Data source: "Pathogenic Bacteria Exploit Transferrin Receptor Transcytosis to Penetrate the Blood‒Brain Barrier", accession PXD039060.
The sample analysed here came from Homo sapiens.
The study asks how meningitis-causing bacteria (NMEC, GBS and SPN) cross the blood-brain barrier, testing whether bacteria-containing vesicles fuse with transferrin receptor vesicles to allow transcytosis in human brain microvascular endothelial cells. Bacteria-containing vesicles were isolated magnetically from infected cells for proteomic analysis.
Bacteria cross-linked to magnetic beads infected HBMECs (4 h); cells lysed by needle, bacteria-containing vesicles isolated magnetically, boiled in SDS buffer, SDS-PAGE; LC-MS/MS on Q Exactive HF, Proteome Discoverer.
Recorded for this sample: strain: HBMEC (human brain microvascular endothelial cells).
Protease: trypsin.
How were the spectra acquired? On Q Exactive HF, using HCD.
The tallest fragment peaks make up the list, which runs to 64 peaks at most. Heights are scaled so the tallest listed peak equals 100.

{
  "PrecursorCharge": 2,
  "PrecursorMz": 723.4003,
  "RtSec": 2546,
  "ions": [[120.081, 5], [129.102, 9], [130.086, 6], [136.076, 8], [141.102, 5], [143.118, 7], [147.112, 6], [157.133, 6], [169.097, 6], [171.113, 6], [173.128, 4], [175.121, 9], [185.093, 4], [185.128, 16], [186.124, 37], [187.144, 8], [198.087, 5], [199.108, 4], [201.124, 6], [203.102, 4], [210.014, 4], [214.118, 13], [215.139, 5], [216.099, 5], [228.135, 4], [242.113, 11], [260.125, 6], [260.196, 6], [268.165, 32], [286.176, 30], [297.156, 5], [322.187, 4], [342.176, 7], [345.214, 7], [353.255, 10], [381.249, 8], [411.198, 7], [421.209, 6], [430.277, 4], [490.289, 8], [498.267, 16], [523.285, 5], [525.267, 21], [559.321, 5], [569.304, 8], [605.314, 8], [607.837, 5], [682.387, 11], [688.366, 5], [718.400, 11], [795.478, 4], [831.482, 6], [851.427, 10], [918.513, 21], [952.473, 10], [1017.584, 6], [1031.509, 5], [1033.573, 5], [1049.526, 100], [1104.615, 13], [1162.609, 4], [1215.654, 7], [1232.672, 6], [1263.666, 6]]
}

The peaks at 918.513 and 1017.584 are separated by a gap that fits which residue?
The two peaks differ by 99.071; this matches valine (V), residue mass 99.068.

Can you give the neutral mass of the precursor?
Taking the proton mass 1.00728 off the m/z and then multiplying by 2 gives 1444.786 Da.

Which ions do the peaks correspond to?
129.10: y1-H2O
130.09: y1-NH3
147.11: y1
186.12: a2
214.12: b2
260.20: y2
342.18: b3
411.20: b4-H2O
490.29: y4
605.31: y5
607.84: y11-H2O++
718.40: y6
831.48: y7
918.51: y8
1017.58: y9
1104.62: y10
1215.65: y11-NH3
1232.67: y11

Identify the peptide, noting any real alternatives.
NVQSVSIIDTELK
Probability correct: 99%

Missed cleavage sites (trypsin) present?
No missed sites.